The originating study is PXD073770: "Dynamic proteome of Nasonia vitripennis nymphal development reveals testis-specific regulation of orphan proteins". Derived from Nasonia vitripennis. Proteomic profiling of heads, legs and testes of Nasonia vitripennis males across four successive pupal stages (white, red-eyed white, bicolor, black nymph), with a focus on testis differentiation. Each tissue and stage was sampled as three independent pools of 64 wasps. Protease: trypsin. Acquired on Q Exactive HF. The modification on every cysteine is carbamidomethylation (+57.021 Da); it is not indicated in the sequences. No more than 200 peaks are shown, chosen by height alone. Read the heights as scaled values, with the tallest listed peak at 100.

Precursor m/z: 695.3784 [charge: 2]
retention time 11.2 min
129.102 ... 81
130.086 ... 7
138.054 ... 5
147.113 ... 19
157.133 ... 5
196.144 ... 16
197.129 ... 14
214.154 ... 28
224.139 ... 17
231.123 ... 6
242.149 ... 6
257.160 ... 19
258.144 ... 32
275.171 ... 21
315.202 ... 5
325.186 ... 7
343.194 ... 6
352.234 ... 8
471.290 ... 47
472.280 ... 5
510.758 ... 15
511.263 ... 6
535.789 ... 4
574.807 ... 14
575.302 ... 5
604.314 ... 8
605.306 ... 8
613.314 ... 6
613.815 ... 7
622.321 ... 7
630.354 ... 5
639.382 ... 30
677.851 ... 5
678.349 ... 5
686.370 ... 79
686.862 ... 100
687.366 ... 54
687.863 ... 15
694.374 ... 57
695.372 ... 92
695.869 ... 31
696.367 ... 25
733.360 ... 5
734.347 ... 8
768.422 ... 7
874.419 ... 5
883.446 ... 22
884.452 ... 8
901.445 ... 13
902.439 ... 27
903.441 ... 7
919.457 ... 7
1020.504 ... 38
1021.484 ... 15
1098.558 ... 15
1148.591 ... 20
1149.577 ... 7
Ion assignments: 129.102: y1-H2O | 130.086: y1-NH3 | 147.113: y1 | 197.129: int PV | 214.154: a2 | 224.139: b2-H2O | 242.149: b2 | 257.160: y2-H2O | 258.144: y2-NH3 | 275.171: y2 | 325.186: int PVQ | 352.234: b3-H2O | 471.290: y4 | 510.758: y9 2+ | 511.263: y9 2+ iso1 | 574.807: y10 2+ | 604.314: b5-H2O | 605.306: b5-NH3 | 613.314: b11-H2O 2+ | 613.815: b11-NH3 2+ | 622.321: b5 | 639.382: y6 | 686.370: p-H2O 2+ | 686.862: p-NH3 2+ | 687.366: p-NH3 2+ iso1 | 687.863: p-NH3 2+ iso2 | 695.372: p 2+ | 695.869: p 2+ iso1 | 696.367: p 2+ iso2 | 733.360: b6-H2O | 734.347: b6-NH3 | 768.422: y7 | 883.446: y8 | 884.452: y8 iso1 | 901.445: b8-H2O | 902.439: b8-NH3 | 903.441: b8-NH3 iso1 | 919.457: b8 | 1020.504: y9 | 1098.558: b10-NH3 | 1148.591: y10
Candidates, best first:
#1 QIKHDEPAPVQK 0.99
Modifications: none
Molecular formula: C61H100N18O19
Intensity explained: 86%
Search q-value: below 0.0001
Measured neutral mass: 1388.742 Da